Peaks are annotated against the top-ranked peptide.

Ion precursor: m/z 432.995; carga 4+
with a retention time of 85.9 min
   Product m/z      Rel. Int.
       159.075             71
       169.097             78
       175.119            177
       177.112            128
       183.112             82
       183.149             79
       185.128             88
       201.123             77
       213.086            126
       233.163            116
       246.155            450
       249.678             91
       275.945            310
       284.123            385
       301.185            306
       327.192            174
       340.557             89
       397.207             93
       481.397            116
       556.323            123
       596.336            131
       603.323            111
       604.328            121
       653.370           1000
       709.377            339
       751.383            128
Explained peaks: y1+ at 175.119; b2+ at 185.128; int(PDA) at 284.123; y6++ at 327.192; int(PDAI) at 397.207; y5+ at 556.323; b6+ at 596.336; y6+ at 653.370
Interpretation: LAKPDAIVMHPGPINR
Confidence: 90%
Molecular formula: C77H129N23O20S
Monoisotopic mass: 1727.9505 Da
Explained intensity: 44%
Backbone bonds with an ion: 5 of 15
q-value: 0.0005
Protein match: Aspartate carbamoyltransferase catalytic subunit (pyrB, Q59653)
Observed mass: 1727.951 Da
Order not fixed by the main ion series: L1-A2, K3-A6, I7-H10, G12-N15

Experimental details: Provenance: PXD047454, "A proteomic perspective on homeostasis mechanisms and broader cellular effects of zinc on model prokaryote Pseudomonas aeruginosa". Organism: Pseudomonas aeruginosa PAO1. The sample: material: cells; medium: M9 minimal medium; time: 16 h (mid-log phase). Cleavage enzyme: trypsin. Mass spectrometer: Q Exactive.